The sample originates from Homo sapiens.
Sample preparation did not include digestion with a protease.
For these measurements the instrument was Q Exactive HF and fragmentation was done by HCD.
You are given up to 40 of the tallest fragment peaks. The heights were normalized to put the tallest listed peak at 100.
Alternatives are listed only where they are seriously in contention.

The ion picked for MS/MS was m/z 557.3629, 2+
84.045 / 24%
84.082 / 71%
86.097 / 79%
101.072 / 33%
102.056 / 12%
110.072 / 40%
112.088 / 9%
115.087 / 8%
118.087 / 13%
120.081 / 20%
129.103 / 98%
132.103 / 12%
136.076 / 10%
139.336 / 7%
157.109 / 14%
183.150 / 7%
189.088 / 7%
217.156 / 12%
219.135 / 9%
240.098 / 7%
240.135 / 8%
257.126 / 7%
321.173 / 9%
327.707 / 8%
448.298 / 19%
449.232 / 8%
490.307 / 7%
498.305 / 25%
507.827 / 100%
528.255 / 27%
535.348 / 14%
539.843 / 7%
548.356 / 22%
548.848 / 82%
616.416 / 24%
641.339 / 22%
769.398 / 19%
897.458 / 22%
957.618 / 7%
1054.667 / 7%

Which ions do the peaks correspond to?
mz,ion
118.09,y1 +V
219.14,y2 +T
616.42,y5 +RIK
957.62,y8 +LID
498.31,b4
327.71,b5(2+) +R
448.30,b7(2+) +IK
490.31,b8-NH3(2+)
548.36,precursor-H2O(2+)
548.85,precursor-NH3(2+)
84.08,immonium K-NH3
86.10,immonium L/I
112.09,immonium R-NH3

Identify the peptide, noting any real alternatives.
RLIDRIKTV [0.99]

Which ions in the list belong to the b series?
b4, b5 and b7.